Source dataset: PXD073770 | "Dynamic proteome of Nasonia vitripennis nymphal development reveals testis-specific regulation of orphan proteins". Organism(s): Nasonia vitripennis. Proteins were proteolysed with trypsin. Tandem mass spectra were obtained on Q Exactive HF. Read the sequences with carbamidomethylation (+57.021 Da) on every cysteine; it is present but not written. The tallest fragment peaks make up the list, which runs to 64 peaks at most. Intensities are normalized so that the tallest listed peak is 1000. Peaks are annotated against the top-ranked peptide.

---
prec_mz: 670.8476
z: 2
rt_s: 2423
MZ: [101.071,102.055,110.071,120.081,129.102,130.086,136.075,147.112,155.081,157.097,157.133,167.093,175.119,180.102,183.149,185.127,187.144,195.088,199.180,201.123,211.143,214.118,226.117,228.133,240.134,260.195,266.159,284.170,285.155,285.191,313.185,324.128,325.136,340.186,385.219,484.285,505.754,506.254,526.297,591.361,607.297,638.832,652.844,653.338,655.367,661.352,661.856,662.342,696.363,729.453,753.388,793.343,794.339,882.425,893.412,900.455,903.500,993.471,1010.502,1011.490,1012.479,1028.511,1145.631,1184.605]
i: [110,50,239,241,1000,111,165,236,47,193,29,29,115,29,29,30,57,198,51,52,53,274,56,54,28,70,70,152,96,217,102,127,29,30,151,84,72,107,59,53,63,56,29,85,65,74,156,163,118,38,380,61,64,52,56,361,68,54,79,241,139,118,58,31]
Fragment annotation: immonium Q (101.07), immonium H (110.07), immonium F (120.08), a(2) (129.10), y(1)-NH3 (130.09), y(1) (147.11), int GP (155.08), b(2) (157.10), int VT (201.12), b(3) (214.12), int VQ (228.13), y(2)-H2O (266.16), y(2) (284.17), int GVQ (285.16), a(4) (285.19), b(4) (313.19), y(3) (385.22), y(4) (484.29), y(9)-H2O++ (505.75), prec-NH3++ (662.34), y(6) (696.36), y(7) (753.39), y(8) (900.46), y(9)-H2O (1010.50), y(9)-NH3 (1011.49), y(9) (1028.51), y(11) (1184.61)
Potential peptides:
  GVGVQFGPDVTHK - very likely
Modified residues: none; Theoretical neutral mass: 1339.6884 Da; Mass error: -5.8 ppm; Matched intensity: 66%; Bonds covered: 10 of 12; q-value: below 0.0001; Protein's organism: Nasonia vitripennis; Measured neutral mass: 1339.681 Da